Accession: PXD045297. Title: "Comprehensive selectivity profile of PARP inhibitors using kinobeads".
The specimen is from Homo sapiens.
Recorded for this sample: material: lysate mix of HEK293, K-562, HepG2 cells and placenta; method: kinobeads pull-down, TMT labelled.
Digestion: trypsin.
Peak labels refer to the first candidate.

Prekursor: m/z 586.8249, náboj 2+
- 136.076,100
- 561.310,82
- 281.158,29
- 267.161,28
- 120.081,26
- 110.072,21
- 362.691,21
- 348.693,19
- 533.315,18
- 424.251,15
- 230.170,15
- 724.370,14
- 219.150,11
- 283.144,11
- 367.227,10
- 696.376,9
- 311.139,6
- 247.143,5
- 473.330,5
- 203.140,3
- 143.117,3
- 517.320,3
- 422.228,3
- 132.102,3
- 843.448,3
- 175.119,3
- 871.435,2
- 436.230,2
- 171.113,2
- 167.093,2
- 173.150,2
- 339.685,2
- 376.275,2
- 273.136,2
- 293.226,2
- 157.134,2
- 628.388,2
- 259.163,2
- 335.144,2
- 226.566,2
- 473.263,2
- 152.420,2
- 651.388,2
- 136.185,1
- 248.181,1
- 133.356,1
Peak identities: 132.102: y1 | 203.140: y2 | 367.227: b1 | 424.251: b2 | 561.310: b3 | 724.370: b4 | 362.691: b4²⁺ | 871.435: b5 | 436.230: b5²⁺ | 533.315: a3 | 696.376: a4 | 843.448: a5 | 143.117: int(VA-CO) | 171.113: int(VA) | 219.150: int(FV-CO) | 247.143: int(FV) | 283.144: int(YF-CO) | 311.139: int(YF) | 110.072: imm H | 120.081: imm F | 136.076: imm Y | 230.170: cleaved tag
Proposed sequence: (tmt)-HGHYFVAL (0.99)
Mods: a TMT 6/10/11-plex tag on the N-terminus; Theoretical neutral mass: 1171.6341 Da; Backbone bonds with an ion: 7 of 7; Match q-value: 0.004; From protein: Tyrosine-protein kinase FRK (FRK, P42685); Taxon: Homo sapiens; Observed mass: 1171.635 Da